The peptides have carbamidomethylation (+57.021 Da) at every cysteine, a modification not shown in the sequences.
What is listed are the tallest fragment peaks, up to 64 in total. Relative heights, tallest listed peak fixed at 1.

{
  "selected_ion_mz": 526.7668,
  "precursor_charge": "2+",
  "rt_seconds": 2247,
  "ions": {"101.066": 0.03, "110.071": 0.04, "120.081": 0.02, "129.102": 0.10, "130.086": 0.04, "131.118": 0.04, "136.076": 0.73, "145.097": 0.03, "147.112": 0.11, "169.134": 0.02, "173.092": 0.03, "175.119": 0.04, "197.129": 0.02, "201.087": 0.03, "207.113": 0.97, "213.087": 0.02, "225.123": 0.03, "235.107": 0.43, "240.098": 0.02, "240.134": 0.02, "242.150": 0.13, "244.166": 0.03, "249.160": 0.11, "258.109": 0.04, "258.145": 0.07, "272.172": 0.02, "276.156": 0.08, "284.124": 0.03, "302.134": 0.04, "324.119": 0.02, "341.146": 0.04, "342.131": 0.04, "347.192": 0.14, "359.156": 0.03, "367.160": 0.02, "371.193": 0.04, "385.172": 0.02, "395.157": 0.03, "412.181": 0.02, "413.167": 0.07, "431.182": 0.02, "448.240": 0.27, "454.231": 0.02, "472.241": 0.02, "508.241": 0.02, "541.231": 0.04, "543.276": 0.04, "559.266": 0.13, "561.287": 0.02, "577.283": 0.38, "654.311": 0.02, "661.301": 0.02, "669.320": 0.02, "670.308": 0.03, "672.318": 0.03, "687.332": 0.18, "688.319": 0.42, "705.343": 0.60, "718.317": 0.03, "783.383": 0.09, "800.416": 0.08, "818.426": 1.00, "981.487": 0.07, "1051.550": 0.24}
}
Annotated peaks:
818.426 y7
207.113 a2
136.076 imm Y
705.343 y6
235.107 b2
577.283 y5
448.240 y4
687.332 y6-H2O
347.192 y3
242.150 internal LQ
147.112 y1
129.102 y1-H2O
276.156 y2
800.416 y7-H2O
981.487 y8
258.145 y2-H2O
371.193 internal LQE
258.109 internal QE
130.086 y1-NH3
302.134 internal ETA
341.146 internal QET-H2O
284.124 internal ETA-H2O
201.087 internal AE
359.156 internal QET
173.092 internal TA
145.097 internal TA-CO
472.241 internal LQET
240.098 internal QE-H2O
Candidate sequences: {"AYLQETAEK": 0.99}
Elemental formula: C46H73N11O17 | Error: +0.4 ppm | Backbone bonds with an ion: 8 of 8 | Order not fixed by the main ion series: none

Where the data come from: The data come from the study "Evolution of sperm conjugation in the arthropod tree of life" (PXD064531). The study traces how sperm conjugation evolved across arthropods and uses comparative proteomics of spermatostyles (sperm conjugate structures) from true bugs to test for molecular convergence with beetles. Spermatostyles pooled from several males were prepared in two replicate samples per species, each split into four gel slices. Spermatostyles microdissected from seminal vesicles, sperm removed, solubilised in Laemmli buffer, separated by SDS-PAGE into 4 slices, in-gel trypsin digestion; nanoLC C18 90 min gradient on Orbitrap Fusion Lumos, data-dependent top-20 CID MS/MS. Conditions of this sample: organism: Cuerna striata; material: spermatostyles (pooled from several males); extract: SDS-PAGE gel slice, in-gel tryptic digest; fraction: gel slice 3. Digested with trypsin. Instrument = Orbitrap Fusion Lumos.